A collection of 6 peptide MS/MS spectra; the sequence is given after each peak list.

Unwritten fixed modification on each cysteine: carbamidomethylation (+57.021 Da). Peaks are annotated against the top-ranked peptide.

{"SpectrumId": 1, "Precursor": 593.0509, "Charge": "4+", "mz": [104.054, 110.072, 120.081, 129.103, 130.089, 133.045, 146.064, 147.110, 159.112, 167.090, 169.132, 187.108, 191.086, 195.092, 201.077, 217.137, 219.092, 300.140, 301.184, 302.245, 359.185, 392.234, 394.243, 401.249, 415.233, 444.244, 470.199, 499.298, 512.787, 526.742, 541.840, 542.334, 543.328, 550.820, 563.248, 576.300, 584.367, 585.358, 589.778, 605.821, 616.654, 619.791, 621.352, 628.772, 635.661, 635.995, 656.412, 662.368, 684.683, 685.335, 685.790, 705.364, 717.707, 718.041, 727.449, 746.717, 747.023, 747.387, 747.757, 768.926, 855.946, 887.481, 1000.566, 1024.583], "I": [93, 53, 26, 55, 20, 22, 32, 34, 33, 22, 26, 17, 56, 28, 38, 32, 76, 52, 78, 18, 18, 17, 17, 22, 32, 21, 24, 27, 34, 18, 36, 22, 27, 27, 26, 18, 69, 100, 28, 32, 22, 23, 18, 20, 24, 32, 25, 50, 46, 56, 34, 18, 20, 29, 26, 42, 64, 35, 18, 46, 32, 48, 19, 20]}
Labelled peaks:
415.233,y4+
543.328,y5+
656.412,y6+
727.449,y7+
887.481,y8+
444.244,y8++
1000.566,y9+
621.352,y12++
855.946,y17++
616.654,y18+++
635.661,y19+++
684.683,y20+++
717.707,y21+++
746.717,y22+++
628.772,b13++
129.103,y1-H2O+
130.089,y1-NH3+
187.108,y2-NH3+
300.140,b3-H2O+
191.086,a2+
104.054,immonium M
110.072,immonium H
120.081,immonium F
133.045,immonium C(cam)
635.995,y19+++ M+1
718.041,y21+++ M+1
Suggested sequence: MSVFGHSMGGHGALICALKNPGK
Confidence: very strong
Modifications: only the fixed ones | Theoretical neutral mass: 2368.1602 Da | Precursor neutral mass: 2368.174 Da

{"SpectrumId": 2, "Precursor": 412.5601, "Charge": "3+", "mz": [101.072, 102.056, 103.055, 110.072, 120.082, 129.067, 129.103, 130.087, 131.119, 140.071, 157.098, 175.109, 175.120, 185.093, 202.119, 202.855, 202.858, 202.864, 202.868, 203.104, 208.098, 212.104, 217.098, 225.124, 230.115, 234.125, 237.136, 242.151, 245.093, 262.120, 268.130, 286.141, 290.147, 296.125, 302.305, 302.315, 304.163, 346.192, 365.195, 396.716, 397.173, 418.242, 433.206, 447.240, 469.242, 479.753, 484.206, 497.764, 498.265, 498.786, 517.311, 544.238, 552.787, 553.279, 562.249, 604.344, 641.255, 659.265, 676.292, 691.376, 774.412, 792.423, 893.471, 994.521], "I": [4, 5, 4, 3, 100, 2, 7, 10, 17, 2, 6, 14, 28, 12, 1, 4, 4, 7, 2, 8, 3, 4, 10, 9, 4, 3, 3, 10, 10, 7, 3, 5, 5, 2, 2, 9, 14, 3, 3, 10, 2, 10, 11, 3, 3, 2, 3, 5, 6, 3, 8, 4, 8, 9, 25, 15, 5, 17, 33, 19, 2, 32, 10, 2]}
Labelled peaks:
175.120,y1+
290.147,y2+
418.242,y3+
517.311,y4+
604.344,y5+
691.376,y6+
346.192,y6++
792.423,y7+
396.716,y7++
893.471,y8+
447.240,y8++
994.521,y9+
497.764,y9++
242.151,b2+
774.412,y7-H2O+
552.787,y10-H2O++
553.279,y10-NH3++
225.124,b2-NH3+
101.072,immonium Q
498.265,y9++ M+1
Suggested sequence: IQTTTSSVKDR
Confidence: very strong
Modifications: none | Theoretical neutral mass: 1234.6517 Da | Precursor neutral mass: 1234.658 Da

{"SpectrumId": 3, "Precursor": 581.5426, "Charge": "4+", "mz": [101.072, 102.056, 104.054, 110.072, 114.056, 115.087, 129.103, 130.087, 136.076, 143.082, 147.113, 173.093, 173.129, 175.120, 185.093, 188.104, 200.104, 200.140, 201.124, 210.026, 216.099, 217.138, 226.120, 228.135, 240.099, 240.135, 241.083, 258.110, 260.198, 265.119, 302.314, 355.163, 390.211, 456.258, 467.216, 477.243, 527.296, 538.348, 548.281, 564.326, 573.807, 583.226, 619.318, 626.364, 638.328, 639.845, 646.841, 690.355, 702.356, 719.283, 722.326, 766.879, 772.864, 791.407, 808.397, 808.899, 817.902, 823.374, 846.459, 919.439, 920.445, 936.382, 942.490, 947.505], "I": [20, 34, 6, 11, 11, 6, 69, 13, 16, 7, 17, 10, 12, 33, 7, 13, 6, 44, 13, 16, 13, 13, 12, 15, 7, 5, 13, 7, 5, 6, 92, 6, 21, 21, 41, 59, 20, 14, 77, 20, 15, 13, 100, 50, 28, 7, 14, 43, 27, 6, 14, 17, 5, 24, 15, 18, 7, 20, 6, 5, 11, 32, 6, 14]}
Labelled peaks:
175.120,y1+
390.211,y3+
477.243,y4+
548.281,y5+
619.318,y6+
690.355,y7+
791.407,y8+
920.445,y9+
456.258,b4+
527.296,b5+
626.364,b6+
573.807,b11++
638.328,b12++
702.356,b13++
766.879,b14++
808.397,b15-H2O++
115.087,internal-AA-CO
143.082,internal-AA
173.093,internal-TA
188.104,internal-SQ-CO
216.099,internal-SQ
240.099,internal-QE-H2O
258.110,internal-QE
101.072,immonium Q
102.056,immonium E
110.072,immonium H
808.899,b15-H2O++ M+1
Suggested sequence: RAIDAVPHGTQEQETAAASSQR
Confidence: very strong
Modifications: none | Theoretical neutral mass: 2322.1312 Da | Precursor neutral mass: 2322.141 Da

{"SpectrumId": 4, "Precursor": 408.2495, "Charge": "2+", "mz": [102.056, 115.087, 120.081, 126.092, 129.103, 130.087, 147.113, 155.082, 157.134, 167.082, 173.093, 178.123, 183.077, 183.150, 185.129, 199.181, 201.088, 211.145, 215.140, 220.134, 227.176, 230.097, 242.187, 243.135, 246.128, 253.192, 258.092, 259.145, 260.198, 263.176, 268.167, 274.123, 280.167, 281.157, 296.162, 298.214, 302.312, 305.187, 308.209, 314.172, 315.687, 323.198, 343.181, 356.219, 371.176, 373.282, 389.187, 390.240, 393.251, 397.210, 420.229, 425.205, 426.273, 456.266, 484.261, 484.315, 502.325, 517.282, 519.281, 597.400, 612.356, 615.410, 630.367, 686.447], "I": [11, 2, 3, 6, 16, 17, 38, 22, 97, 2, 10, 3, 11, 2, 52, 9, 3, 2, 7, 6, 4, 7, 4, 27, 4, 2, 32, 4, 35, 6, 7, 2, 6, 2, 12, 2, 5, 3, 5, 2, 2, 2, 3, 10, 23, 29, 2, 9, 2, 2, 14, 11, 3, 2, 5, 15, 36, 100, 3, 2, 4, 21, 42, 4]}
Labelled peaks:
147.113,y1+
260.198,y2+
373.282,y3+
502.325,y4+
615.410,y5+
308.209,y5++
686.447,y6+
201.088,b2+
314.172,b3+
129.103,y1-H2O+
130.087,y1-NH3+
242.187,y2-H2O+
484.315,y4-H2O+
597.400,y5-H2O+
183.077,b2-H2O+
296.162,b3-H2O+
425.205,b4-H2O+
102.056,a1+
173.093,a2+
356.219,internal-LEL
Suggested sequence: EALELLK
Confidence: very strong
Modifications: none | Theoretical neutral mass: 814.4800 Da | Precursor neutral mass: 814.484 Da

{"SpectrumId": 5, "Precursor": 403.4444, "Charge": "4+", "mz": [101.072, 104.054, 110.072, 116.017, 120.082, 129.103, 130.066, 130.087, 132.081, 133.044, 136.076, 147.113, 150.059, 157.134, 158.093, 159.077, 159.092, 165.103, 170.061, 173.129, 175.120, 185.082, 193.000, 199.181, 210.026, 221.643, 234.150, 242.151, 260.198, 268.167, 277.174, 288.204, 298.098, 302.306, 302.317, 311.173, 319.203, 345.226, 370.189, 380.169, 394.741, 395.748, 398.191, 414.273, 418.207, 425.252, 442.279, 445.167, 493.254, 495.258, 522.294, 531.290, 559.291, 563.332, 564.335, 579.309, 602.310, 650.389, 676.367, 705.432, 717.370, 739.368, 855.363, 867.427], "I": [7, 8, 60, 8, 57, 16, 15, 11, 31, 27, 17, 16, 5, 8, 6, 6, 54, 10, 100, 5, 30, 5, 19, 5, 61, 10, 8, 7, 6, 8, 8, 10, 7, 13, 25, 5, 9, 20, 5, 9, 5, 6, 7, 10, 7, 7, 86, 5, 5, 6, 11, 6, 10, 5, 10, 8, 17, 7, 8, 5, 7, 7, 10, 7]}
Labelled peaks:
175.120,y1+
288.204,y2+
345.226,y3+
442.279,y4+
221.643,y4++
602.310,y5+
739.368,y6+
370.189,y6++
867.427,y7+
559.291,y9++
158.093,y1-NH3+
425.252,y4-NH3+
855.363,b6-NH3+
268.167,internal-PGI
445.167,internal-FCH
101.072,immonium Q
110.072,immonium H
120.082,immonium F
133.044,immonium C(cam)
159.092,immonium W
Suggested sequence: WFCHIQHCPGIR
Confidence: very strong
Modifications: only the fixed ones | Theoretical neutral mass: 1609.7395 Da | Precursor neutral mass: 1609.748 Da

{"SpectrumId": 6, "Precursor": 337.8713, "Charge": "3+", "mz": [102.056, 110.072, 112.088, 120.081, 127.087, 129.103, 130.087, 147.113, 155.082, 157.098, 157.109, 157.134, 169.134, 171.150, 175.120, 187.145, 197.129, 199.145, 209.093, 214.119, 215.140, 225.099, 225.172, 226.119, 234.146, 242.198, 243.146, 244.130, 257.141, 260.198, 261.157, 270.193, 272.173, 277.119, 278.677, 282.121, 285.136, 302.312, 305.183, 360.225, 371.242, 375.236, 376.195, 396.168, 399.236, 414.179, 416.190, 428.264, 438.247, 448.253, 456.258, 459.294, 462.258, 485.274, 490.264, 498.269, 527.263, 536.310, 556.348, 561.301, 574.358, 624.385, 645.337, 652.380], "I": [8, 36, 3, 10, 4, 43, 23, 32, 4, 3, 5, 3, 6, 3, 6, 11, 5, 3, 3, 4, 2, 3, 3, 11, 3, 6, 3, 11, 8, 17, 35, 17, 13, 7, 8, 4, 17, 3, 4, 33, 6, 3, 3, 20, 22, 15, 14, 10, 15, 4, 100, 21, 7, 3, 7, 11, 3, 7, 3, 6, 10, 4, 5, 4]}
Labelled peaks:
147.113,y1+
261.157,y2+
360.225,y3+
459.294,y4+
556.348,y5+
278.677,y5++
270.193,b2+
399.236,b3+
456.258,b4+
652.380,b6+
129.103,y1-H2O+
130.087,y1-NH3+
243.146,y2-H2O+
244.130,y2-NH3+
127.087,b2-NH3++
438.247,b4-H2O+
242.198,a2+
371.242,a3+
428.264,a4+
624.385,a6+
155.082,internal-GP
169.134,internal-PV-CO
171.150,internal-VV-CO
197.129,internal-PV
199.145,internal-VV
214.119,internal-VN
102.056,immonium E
112.088,immonium R-NH3
Suggested sequence: RLEGPVVNK
Confidence: very strong
Modifications: none | Theoretical neutral mass: 1010.5873 Da | Precursor neutral mass: 1010.592 Da

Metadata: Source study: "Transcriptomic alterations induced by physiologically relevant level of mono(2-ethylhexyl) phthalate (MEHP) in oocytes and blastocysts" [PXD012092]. The material is from Bos taurus. Sample details: material: in vitro matured oocytes (pool of 200). Enzyme used for proteolysis: trypsin. Measured on Q Exactive.